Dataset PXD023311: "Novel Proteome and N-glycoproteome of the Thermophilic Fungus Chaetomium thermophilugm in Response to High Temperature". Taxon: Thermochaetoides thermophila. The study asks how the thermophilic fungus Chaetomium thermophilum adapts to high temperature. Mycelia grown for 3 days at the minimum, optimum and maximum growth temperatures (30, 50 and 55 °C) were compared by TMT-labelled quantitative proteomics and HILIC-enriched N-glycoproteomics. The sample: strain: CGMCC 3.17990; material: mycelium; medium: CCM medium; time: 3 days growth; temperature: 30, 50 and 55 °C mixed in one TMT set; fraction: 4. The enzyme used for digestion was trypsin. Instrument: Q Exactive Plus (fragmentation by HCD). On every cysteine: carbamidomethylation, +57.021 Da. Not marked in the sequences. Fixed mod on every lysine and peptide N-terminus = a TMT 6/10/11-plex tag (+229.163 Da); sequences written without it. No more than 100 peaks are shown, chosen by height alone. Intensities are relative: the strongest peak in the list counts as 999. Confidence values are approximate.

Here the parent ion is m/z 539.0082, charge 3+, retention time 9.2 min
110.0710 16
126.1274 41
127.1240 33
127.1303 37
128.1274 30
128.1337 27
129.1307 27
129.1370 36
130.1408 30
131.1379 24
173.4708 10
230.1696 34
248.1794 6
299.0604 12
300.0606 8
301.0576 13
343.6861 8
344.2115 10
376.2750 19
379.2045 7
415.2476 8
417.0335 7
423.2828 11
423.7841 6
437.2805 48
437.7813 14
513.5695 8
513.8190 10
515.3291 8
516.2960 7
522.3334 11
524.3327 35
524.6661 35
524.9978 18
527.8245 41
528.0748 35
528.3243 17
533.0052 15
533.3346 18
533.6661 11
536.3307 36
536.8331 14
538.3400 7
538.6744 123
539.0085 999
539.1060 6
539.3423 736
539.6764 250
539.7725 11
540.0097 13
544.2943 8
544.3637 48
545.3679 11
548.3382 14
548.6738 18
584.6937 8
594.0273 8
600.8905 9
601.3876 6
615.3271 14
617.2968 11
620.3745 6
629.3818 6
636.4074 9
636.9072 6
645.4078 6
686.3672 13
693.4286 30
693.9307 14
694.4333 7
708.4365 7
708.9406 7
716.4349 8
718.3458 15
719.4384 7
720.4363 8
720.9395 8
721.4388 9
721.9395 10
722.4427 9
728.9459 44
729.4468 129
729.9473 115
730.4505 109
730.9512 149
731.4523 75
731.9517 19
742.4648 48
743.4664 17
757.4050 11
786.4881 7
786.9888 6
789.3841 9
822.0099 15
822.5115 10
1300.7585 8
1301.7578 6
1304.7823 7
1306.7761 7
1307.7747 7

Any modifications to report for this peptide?
Negative.

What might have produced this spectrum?
NATKPTPAK, probability 99%

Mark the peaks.
376.2750	y_1
544.3637	y_3
645.4078	y_4
742.4648	y_5
600.8905	y_7 2+
636.4074	y_8 2+
344.2115	b_1
415.2476	b_2
516.2960	b_3
437.2805	b_4 2+
536.3307	b_6 2+
620.3745	b_8 2+
533.0052	precursor-H2O 3+
533.3346	precursor-NH3 3+
539.0085	precursor 3+
230.1696	whole tag
126.1274	tag reporter
127.1240	tag reporter
127.1303	tag reporter
128.1274	tag reporter
128.1337	tag reporter
129.1307	tag reporter
129.1370	tag reporter
130.1408	tag reporter
131.1379	tag reporter
437.7813	b_4 2+ isotope
533.6661	precursor-NH3 3+ isotope
536.8331	b_6 2+ isotope
539.3423	precursor 3+ isotope
539.6764	precursor 3+ 2nd isotope
540.0097	precursor 3+ 3rd isotope
545.3679	y_3 isotope
601.3876	y_7 2+ isotope
636.9072	y_8 2+ isotope
743.4664	y_5 isotope

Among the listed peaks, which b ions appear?
b1, b2, b3, b4, b6 and b8.

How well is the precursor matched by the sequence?
Computed m/z 539.0097, giving -2.8 ppm error.

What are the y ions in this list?
y1, y3, y4, y5, y7 and y8.

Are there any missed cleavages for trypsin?
Missed sites: 0.